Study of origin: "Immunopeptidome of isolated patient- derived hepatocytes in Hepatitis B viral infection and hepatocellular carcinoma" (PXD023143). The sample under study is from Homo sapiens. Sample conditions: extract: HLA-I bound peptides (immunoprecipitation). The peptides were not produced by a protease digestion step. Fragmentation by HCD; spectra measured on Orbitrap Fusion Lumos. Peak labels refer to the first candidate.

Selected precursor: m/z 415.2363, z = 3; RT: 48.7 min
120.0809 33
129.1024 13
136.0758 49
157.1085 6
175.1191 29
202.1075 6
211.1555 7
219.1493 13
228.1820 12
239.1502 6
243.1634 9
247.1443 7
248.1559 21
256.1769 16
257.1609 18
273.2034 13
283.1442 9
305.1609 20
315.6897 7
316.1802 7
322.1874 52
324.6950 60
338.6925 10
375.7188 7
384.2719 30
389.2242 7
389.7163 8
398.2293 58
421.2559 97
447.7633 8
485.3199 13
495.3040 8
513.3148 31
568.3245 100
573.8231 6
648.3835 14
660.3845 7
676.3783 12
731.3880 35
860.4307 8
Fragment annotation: 175.12 (y1) | 322.19 (y2) | 421.26 (y3) | 568.32 (y4) | 731.39 (y5) | 860.43 (y6) | 256.18 (b2) | 384.27 (b3) | 513.31 (b4) | 257.16 (b4++) | 676.38 (b5) | 338.69 (b5++) | 157.11 (y1-H2O) | 305.16 (y2-NH3) | 239.15 (b2-NH3) | 120.08 (b2-NH3++) | 495.30 (b4-H2O) | 248.16 (b4-H2O++) | 228.18 (a2) | 485.32 (a4) | 648.38 (a5) | 219.15 (FV-CO internal) | 247.14 (FV internal) | 136.08 (Imm-Y)
Best candidate: RVKEYFVFR
Confidence: confident
Other contenders: none
Formula: C60H90N16O13 | Error: -0.2 ppm | Matched intensity: 73% | From protein: Tumor protein p63-regulated gene 1-like protein (TPRG1L, Q5T0D9) | Location: 59-67 | Neutral mass: 1242.687 Da | Order taken from the database: R1-V2